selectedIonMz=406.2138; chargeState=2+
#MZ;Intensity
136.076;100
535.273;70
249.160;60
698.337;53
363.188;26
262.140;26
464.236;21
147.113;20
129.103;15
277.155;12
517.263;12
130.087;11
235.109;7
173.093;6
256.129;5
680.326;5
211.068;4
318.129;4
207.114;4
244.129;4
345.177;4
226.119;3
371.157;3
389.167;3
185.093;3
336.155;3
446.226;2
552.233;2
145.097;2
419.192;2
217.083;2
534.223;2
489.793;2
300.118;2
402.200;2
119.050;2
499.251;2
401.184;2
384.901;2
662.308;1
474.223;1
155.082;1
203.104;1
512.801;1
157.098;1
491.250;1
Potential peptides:
#1 IYATTDK (99%)
Modified residues: none | Theoretical neutral mass: 810.4123 Da | Mass error: +0.9 ppm | Intensity explained: 93% | Protein match: Glucose-6-phosphate isomerase (pgi, P80860) | Protein's organism: Bacillus subtilis | Measured neutral mass: 810.413 Da
Identified fragments: {"y1-H2O+": 129.10, "y1-NH3+": 130.09, "imm(Y)": 136.08, "int. AT-CO": 145.10, "y1+": 147.11, "int. AT-H2O": 155.08, "int. AT": 173.09, "int. TT-H2O": 185.09, "int. TT": 203.10, "int. YA-CO": 207.11, "int. TD": 217.08, "int. YA": 235.11, "y2-H2O+": 244.13, "a2+": 249.16, "y2+": 262.14, "b2+": 277.16, "int. TTD-H2O": 300.12, "int. TTD": 318.13, "int. YAT": 336.16, "y3-H2O+": 345.18, "y3+": 363.19, "int. ATTD": 389.17, "y4-H2O+": 446.23, "y4+": 464.24, "y5-H2O+": 517.26, "y5+": 535.27, "y6-H2O+": 680.33, "y6+": 698.34}

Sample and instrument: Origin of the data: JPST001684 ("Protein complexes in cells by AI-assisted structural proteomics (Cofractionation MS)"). Sampled organism(s): Bacillus subtilis subsp. subtilis str. 168. Sample conditions: strain: 168. Cleaved with trypsin. The experiment used Q Exactive as its mass spectrometer.